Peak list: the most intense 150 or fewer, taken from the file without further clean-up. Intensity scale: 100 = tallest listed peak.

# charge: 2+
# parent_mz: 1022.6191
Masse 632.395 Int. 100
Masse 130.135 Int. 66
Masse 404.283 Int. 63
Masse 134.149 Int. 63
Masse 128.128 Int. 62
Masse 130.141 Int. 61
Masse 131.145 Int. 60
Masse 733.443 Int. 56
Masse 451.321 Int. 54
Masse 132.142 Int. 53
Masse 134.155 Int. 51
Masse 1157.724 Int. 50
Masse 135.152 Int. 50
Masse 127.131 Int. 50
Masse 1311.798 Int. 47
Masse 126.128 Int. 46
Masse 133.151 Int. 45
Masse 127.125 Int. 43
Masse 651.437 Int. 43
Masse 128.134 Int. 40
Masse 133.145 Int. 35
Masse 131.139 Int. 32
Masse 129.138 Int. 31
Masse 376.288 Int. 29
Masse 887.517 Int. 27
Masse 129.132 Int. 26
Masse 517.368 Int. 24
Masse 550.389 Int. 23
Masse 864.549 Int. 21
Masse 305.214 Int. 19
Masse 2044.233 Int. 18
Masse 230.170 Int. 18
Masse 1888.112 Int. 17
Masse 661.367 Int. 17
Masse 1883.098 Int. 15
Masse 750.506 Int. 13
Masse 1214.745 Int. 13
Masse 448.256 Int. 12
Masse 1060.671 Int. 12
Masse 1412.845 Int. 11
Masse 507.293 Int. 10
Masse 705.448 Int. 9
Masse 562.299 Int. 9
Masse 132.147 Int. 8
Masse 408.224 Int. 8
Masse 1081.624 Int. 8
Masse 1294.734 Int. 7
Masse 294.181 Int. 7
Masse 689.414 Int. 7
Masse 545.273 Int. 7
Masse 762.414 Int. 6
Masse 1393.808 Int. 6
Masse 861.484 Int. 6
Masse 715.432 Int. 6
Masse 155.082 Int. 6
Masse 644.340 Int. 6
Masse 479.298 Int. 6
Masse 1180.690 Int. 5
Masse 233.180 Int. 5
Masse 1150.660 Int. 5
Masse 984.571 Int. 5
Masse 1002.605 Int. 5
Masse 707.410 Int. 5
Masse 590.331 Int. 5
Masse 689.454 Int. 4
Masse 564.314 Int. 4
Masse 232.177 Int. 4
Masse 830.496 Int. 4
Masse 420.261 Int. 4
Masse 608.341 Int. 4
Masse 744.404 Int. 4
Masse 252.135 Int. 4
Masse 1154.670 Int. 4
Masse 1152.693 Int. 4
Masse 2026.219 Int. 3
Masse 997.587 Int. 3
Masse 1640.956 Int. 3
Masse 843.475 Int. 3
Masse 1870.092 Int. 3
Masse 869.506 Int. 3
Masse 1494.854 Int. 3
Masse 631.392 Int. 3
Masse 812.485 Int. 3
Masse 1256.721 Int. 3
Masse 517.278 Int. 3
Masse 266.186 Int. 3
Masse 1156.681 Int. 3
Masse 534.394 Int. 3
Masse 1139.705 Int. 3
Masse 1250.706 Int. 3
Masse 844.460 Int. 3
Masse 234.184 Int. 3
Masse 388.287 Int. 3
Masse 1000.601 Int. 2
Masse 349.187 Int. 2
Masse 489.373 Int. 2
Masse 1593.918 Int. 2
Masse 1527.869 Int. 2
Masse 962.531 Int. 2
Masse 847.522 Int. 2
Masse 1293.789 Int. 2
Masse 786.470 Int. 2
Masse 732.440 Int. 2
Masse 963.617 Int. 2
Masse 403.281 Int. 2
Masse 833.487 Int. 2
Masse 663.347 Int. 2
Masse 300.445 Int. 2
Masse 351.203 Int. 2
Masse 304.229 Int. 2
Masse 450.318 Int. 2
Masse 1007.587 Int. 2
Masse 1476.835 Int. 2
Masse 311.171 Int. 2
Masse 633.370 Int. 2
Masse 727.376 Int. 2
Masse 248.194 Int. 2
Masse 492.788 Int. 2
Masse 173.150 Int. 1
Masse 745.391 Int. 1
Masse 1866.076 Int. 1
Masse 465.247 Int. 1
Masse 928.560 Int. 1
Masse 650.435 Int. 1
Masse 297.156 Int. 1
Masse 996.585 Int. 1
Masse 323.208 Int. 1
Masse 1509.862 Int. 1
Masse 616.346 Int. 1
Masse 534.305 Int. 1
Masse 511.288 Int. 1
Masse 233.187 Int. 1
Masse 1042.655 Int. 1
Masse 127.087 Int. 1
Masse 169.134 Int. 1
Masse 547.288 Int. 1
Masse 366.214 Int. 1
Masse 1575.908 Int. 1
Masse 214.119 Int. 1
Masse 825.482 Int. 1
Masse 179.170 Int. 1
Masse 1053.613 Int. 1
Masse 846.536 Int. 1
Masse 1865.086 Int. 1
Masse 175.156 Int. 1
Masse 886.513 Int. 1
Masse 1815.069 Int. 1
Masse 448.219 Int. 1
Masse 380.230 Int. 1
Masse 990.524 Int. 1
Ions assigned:
reporter ion 126.128
internal PG-CO 127.087
reporter ion 127.125
reporter ion 127.131
reporter ion 128.128
reporter ion 128.134
reporter ion 129.132
reporter ion 129.138
reporter ion 130.135
reporter ion 130.141
reporter ion 131.139
reporter ion 131.145
reporter ion 132.142
reporter ion 132.147
reporter ion 133.145
reporter ion 133.151
reporter ion 134.149
reporter ion 134.155
reporter ion 135.152
internal PG 155.082
internal VN 214.119
internal PGP 252.135
internal PPV 294.181
tag ion 305.214
internal PVN 311.171
internal PGPP 349.187
internal GPPV 351.203
a1 376.288
b1 404.283
internal PPVN 408.224
internal PGPPV 448.256
y1 451.321
a2 489.373
internal PPVNV 507.293
internal PVNVT 511.288
b2 517.368
y2 550.389
internal PGPPVN 562.299
internal PPVNVT 608.341
b3 632.395
y3 651.437
a4 705.448
b4-H2O 715.432
b4 733.443
y4 750.506
b5-H2O 812.485
b5 830.496
y5-H2O 846.536
y5-NH3 847.522
y5 864.549
b6-H2O 869.506
b6 887.517
y6 963.617
b7 984.571
y7-H2O 1042.655
y7 1060.671
b8 1081.624
y8-H2O 1139.705
a9 1152.693
y8 1157.724
b9 1180.690
y9 1214.745
y10-H2O 1293.789
b10 1294.734
y10 1311.798
b11 1393.808
y11 1412.845
b12-H2O 1476.835
b12 1494.854
y12-H2O 1509.862
y12 1527.869
b13-H2O 1575.908
b13 1593.918
y13 1640.956
parent 2044.233
Top hit: (+304.21)-VLDTPGPPVNVTVK(+304.21) [near certain, 99%]
Mods: a TMTpro tag on the N-terminus and a TMTpro tag on K14 | Molecular formula: C81[13C]14H160N18[15N]4O26 | Theoretical neutral mass: 2043.2225 Da | Share of listed intensity explained: 86% | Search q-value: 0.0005 | Protein: Titin (TTN, Q8WZ42) | Protein positions: 20710-20723 | Precursor neutral mass: 2043.224 Da | Residues whose order the peaks leave open: none

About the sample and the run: The sample was obtained from Homo sapiens. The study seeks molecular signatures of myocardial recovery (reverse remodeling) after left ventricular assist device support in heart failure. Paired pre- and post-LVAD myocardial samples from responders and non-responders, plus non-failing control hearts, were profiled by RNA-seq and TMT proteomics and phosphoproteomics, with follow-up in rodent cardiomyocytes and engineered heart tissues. The digest was prepared with trypsin. MS/MS acquired on Q Exactive HF-X. Peaks come from MaxQuant's processed lists, in which most multiply charged fragments are given as 1+.